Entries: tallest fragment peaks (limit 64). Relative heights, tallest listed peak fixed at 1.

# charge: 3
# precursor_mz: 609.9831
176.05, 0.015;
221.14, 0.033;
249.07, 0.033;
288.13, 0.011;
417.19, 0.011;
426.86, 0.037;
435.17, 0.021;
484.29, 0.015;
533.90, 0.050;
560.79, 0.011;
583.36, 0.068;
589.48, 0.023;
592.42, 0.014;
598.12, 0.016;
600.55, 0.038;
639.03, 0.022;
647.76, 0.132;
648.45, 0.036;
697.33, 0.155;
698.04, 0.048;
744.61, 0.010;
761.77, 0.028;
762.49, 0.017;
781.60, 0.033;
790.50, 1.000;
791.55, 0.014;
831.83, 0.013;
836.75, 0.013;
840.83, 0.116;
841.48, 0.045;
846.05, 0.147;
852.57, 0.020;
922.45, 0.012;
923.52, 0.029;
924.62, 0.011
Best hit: FTGEVEVVDGGFR[+10.0083]VNGK[+8.0142], 99%
Mods: a heavy SILAC label on R13 and a heavy SILAC label on K17
Chemical formula: C68[13C]12H124N16[15N]6O26
Share of listed intensity explained: 75%
Backbone bonds with an ion: 8 of 16
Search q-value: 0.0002
Measured neutral mass: 1826.927 Da
Order taken from the database: V8-D9, G10-K17
Marked peaks:
- 221.14: a2
- 249.07: b2
- 426.86: y8(2+)
- 435.17: b4
- 533.90: y10(2+)
- 583.36: y11(2+)
- 639.03: y12-H2O(2+)
- 647.76: y12(2+)
- 697.33: y13(2+)
- 761.77: y14(2+)
- 781.60: y15-H2O(2+)
- 790.50: y15(2+)
- 840.83: y16(2+)

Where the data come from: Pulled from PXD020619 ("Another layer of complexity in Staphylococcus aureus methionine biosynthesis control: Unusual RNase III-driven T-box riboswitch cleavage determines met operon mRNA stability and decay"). The sample comes from Staphylococcus aureus subsp. aureus str. Newman. The peptides result from digestion with trypsin. Fragment m/z values are accurate only to about 0.5.